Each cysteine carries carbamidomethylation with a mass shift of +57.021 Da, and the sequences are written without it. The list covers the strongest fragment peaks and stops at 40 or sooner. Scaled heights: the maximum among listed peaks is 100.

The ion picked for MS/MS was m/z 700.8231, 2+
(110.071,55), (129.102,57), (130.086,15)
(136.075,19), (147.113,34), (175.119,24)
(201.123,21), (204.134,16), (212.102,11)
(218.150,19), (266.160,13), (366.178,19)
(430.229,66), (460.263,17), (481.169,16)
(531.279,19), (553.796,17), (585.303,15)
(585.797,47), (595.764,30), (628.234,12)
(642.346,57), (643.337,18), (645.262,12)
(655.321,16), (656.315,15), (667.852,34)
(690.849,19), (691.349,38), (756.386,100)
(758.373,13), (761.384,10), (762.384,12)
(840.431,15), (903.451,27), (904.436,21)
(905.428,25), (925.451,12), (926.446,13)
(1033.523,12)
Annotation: 147.113 y1, 204.134 y2, 430.229 y4, 531.279 y5, 756.386 y7, 903.451 y8, 645.262 b6, 129.102 y1-H2O, 130.086 y1-NH3, 481.169 b5-NH3, 628.234 b6-NH3
Best candidate: DGPNNFPQTPEGK
ID confidence: 0.99
Other possibilities: none
Modifications: none; Molecular formula: C60H89N17O22; Backbone bonds with an ion: 6 of 12; Source protein: NADP-dependent oxidoreductase domain-containing protein (A0A7M6UVA9); Residues: 121-133; Species: Nasonia vitripennis; Measured neutral mass: 1399.632 Da

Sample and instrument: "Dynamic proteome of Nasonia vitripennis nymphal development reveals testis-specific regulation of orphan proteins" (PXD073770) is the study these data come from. The analysed material came from Nasonia vitripennis. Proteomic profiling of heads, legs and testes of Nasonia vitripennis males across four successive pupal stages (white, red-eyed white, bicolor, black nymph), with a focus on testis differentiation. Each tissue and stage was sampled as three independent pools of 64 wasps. Digestion: trypsin. Acquisition was done on Q Exactive HF.